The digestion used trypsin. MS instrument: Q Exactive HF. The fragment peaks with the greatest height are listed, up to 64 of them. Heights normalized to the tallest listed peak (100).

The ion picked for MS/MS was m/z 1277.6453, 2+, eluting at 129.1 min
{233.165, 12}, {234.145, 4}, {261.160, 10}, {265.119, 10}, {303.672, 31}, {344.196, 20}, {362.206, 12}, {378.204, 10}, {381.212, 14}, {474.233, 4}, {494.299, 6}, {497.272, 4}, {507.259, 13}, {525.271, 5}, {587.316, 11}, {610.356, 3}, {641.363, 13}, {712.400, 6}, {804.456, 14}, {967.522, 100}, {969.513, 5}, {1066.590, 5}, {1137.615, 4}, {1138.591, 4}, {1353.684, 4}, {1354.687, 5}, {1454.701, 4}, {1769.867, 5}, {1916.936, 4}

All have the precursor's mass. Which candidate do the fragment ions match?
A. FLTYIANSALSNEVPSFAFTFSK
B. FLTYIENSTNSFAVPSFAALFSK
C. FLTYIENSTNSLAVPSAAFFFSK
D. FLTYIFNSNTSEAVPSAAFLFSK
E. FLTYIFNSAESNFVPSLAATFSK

Answer D: FLTYIFNSNTSEAVPSAAFLFSK. The matched b and y ions number 6 for A, 10 for B, 7 for C, 13 for D and 7 for E.

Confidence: 0.99
Identified fragments: {"y2": 234.145, "y3": 381.212, "y4": 494.299, "y5": 641.363, "y6": 712.400, "y9": 967.522, "y10": 1066.590, "y11": 1137.615, "y17": 1769.867, "y18": 1916.936, "b2": 261.160, "b3": 362.206, "b4": 525.271, "b3-H2O": 344.196, "b4-H2O": 507.259, "a2": 233.165, "a4": 497.272, "internal TY": 265.119, "internal LTY": 378.204, "internal PSAAF": 474.233, "internal PSAAFL": 587.316}